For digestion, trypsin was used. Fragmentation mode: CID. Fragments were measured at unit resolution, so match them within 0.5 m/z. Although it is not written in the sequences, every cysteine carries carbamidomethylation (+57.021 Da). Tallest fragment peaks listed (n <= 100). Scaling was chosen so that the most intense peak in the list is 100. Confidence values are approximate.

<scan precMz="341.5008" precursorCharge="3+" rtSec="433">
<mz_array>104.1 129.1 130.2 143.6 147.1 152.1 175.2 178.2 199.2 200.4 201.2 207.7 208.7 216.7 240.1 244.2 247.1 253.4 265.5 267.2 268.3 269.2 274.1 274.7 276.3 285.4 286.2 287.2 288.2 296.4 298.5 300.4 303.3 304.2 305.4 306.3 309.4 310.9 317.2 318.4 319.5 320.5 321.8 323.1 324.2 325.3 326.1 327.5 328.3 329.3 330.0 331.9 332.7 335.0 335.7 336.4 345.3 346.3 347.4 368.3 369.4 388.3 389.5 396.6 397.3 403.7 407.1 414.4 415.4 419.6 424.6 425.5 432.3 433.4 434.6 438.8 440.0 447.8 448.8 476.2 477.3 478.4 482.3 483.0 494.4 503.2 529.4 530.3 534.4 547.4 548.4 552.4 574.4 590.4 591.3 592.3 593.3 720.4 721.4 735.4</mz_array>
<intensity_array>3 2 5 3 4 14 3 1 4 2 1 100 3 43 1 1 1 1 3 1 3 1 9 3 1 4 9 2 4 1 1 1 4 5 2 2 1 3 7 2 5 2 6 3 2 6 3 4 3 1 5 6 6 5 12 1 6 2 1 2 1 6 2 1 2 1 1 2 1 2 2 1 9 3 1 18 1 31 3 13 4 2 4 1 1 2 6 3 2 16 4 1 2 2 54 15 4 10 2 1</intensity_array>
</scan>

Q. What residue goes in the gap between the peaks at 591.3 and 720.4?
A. A residue mass of 129.0, that of glutamate (E), matches the observed gap of 129.1.

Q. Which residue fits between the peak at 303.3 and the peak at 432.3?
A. Difference 129.0, in line with glutamate (E) (residue mass 129.0).

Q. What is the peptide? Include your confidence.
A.
* RMGMDERK, 0.99

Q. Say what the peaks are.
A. immonium M = 104.1 | y1-NH3 = 130.2 | y2++ = 152.1 | y3++ = 216.7 | y4++ = 274.1 | y2-NH3 = 286.2 | b2 = 288.2 | y2 = 303.3 | a3 = 317.2 | parent-H2O+++ = 335.7 | b3 = 345.3 | y3-H2O = 414.4 | y3 = 432.3 | y3 isotope = 433.4 | b7++ = 438.8 | b4 = 476.2 | b4 isotope = 477.3 | y4 = 547.4 | y4 isotope = 548.4 | b5 = 591.3 | b5 isotope = 592.3 | b6 = 720.4 | b6 isotope = 721.4

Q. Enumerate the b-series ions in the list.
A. b2, b3, b4, b5, b6 and b7.

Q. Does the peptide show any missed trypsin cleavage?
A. It contains 2, located after R1 and R7.

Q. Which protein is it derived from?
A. Transcription termination/antitermination protein NusG (nusG, Q06795), residues 112 to 119.

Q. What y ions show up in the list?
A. y2, y3 and y4.